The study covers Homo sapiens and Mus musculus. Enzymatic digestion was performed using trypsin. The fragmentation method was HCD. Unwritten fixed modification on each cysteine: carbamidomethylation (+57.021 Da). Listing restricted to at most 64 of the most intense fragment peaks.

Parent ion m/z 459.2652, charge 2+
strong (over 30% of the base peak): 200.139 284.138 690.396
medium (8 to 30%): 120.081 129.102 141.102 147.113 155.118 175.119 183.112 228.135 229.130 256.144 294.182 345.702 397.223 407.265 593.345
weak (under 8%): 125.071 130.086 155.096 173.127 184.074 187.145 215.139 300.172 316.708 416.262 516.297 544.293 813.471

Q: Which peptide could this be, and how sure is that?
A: NLPWLFK
Probability: 0.99
Other candidates: none found

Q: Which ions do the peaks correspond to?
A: y1 147.113, y2 294.182, y3 407.265, y4 593.345, y5 690.396, y5^2 345.702, b2 228.135, y1-H2O 129.102, y1-NH3 130.086, a2 200.139, internal PW-CO 256.144, internal PW 284.138, internal WL 300.172, internal LPW 397.223, internal PWLF 544.293, immonium F 120.081

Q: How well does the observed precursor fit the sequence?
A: Calculated m/z 459.2658 implies an error of -1.3 ppm.

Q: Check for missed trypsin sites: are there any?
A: None.